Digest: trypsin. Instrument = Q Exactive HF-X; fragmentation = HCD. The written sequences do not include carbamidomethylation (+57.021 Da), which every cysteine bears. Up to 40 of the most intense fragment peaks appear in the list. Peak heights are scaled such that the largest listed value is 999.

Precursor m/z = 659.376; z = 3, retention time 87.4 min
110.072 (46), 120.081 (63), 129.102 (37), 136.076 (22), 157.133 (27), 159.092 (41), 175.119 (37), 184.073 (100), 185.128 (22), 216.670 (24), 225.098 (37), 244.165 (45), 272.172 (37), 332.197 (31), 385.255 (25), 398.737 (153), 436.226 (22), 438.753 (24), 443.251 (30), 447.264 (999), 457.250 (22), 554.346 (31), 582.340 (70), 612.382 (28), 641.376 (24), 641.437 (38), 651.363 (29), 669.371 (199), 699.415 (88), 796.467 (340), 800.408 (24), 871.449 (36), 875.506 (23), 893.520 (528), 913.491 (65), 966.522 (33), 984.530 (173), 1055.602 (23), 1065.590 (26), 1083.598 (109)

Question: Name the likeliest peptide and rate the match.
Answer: ALFLHSPFAVPPSNLLPR
Probability: 0.99
Could also be: none

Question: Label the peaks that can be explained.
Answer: 110.072 = immonium H; 120.081 = immonium F; 157.133 = a2; 175.119 = y1; 185.128 = b2; 225.098 = internal HS; 272.172 = y2; 332.197 = b3; 385.255 = y3; 398.737 = y7(2+); 438.753 = y8-17(2+); 447.264 = y8(2+); 457.250 = b8(2+); 554.346 = a5; 582.340 = b5; 612.382 = y5; 641.376 = a6; 651.363 = b6-18; 669.371 = b6; 699.415 = y6; 796.467 = y7; 875.506 = y8-18; 893.520 = y8; 913.491 = b8; 966.522 = b9-18; 984.530 = b9; 1055.602 = a10; 1065.590 = b10-18; 1083.598 = b10

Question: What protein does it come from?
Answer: Large ribosomal subunit protein uL4m (A0A0F7SL10), residues 256 to 273.

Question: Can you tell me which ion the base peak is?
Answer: The peak at m/z 447.264 is assigned to y8(2+), which represents the last 8 residues (PPSNLLPR), charge 2+.

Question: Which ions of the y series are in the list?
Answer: y1, y2, y3, y5, y6, y7 and y8.